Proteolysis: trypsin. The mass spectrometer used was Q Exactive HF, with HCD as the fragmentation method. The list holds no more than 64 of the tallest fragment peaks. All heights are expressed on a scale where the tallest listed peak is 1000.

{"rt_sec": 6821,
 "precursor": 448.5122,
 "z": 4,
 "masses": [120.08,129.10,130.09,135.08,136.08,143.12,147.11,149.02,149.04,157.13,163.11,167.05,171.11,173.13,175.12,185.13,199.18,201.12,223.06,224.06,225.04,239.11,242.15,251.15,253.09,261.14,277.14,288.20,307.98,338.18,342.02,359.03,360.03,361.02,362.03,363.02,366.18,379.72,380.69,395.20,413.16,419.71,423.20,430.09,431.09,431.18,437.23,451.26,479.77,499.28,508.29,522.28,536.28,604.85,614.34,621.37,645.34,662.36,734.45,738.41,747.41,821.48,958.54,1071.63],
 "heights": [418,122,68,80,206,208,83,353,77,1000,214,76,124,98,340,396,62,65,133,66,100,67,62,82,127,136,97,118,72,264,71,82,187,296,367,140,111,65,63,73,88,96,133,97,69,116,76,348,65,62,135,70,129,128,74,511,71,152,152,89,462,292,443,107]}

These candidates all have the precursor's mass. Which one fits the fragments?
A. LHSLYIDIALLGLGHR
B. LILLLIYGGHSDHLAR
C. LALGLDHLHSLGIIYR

Candidate C. Matched b and y ions: 4 for A, 2 for B and 14 for C.

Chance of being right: 99%
Matched peaks:
| m/z | ion |
|---|---|
| 157.13 | a2 |
| 621.37 | y5 |
| 747.41 | y13²⁺ |
| 958.54 | y8 |
| 185.13 | b2 |
| 451.26 | y3 |
| 175.12 | y1 |
| 821.48 | y7 |
| 338.18 | y2 |
| 143.12 | int(LG-CO) |
| 136.08 | Y immonium |
| 734.45 | y6 |
| 662.36 | y11²⁺ |
| 423.20 | int(GLDH) |
| 604.85 | y10²⁺ |
| 253.09 | int(DH) |
| 171.11 | int(LG) |
| 366.18 | int(LDH) |
| 1071.63 | y9 |
| 173.13 | int(SL-CO) |
| 738.41 | y13-H2O²⁺ |
| 251.15 | int(HL) |
| 614.34 | b12²⁺ |
| 395.20 | int(HSLG) |
| 201.12 | int(SL) |
| 479.77 | y8²⁺ |
| 242.15 | int(ALG) |